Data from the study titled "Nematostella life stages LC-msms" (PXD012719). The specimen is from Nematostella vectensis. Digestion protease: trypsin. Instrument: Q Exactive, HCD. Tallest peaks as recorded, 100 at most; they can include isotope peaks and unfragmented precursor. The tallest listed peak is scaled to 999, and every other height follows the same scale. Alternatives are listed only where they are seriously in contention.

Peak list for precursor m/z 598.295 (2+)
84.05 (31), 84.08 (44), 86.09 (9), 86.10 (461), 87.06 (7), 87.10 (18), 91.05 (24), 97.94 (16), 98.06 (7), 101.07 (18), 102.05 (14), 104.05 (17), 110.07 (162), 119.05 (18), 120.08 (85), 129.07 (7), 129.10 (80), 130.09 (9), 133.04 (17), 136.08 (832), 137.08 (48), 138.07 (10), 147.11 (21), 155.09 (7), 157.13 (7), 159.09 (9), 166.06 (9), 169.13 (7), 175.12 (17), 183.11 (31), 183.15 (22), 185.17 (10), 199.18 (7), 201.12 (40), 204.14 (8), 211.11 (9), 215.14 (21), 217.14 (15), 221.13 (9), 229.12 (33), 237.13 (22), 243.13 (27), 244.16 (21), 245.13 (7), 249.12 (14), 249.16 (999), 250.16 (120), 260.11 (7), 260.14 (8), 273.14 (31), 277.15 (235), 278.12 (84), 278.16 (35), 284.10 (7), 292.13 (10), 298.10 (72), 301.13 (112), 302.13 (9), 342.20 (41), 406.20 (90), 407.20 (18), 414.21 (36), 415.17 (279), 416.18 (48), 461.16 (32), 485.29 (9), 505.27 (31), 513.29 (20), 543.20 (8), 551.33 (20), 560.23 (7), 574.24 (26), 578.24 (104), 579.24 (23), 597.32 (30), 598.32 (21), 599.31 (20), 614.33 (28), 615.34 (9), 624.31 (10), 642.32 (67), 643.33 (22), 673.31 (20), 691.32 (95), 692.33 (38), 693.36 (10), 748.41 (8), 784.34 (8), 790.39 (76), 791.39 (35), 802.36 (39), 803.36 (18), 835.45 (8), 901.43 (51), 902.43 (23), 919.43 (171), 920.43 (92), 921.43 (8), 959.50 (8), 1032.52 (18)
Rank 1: YIEVLYHC(cam)V (prob. 99%)
Modified residues: carbamidomethylation on C8
Chemical formula: C56H82N12O15S
Matched intensity: 83%
Cleavages seen: 7 of 8
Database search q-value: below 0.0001
Measured neutral mass: 1194.575 Da
Residues whose order the peaks leave open: C8-V9
Fragment assignments: a2 249.16; immonium Y 136.08; immonium L/I 86.10; y3 415.17; b2 277.15; y7 919.43; immonium H 110.07; a2 isotope 250.16; internal-YH 301.13; y4 578.24; y5 691.32; y7 isotope 920.43; b3 406.20; y2 278.12; y6 790.39; internal-HC(cam) 298.10; y7-H2O 901.43; immonium Y isotope 137.08; y3 isotope 416.18; internal-IEV 342.20; internal-EV-CO 201.12; y5 isotope 692.33; internal-LYH 414.21; b2 isotope 278.16; y6 isotope 791.39; internal-EV 229.12; internal-YHC(cam) 461.16; internal-YH-CO 273.14; immonium E-H2O 84.05; b4 505.27; internal-IE 243.13; internal-LYHC(cam) 574.24; y7-H2O isotope 902.43; y4 isotope 579.24; internal-IE-CO 215.14; y8 1032.52; b3 isotope 407.20; immonium L/I isotope 87.10; immonium C(cam) 133.04; immonium E 102.05; internal-EV-H2O 211.11; internal-YH isotope 302.13; y7 2nd isotope 921.43; y2-H2O 260.11